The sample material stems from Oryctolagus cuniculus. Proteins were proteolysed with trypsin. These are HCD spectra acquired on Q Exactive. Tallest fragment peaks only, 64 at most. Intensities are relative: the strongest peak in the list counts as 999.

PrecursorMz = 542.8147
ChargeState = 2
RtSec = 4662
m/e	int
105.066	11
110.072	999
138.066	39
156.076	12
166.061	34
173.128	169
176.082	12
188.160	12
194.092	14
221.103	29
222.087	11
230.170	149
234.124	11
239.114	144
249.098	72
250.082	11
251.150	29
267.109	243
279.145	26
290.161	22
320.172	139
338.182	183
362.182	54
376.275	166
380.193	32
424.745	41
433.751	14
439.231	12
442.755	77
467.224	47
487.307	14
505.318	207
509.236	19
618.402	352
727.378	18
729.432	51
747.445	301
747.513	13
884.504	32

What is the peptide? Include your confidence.
SIHELEK(tmt)
ID confidence: near certain
Other candidates: none in contention

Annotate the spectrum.
376.275,y1
505.318,y2
618.402,y3
747.445,y4
884.504,y5
442.755,y5++
338.182,b3
467.224,b4
487.307,y2-H2O
729.432,y4-H2O
433.751,y5-H2O++
320.172,b3-H2O
173.128,a2
439.231,a4
239.114,internal HE-CO
249.098,internal HE-H2O
251.150,internal IH
267.109,internal HE
362.182,internal IHE-H2O
380.193,internal IHE
509.236,internal HELE
110.072,imm. H
230.170,tag ion

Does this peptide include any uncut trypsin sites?
Zero.

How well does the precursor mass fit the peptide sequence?
Using the theoretical m/z of 542.8136, one obtains an error of +2.0 ppm.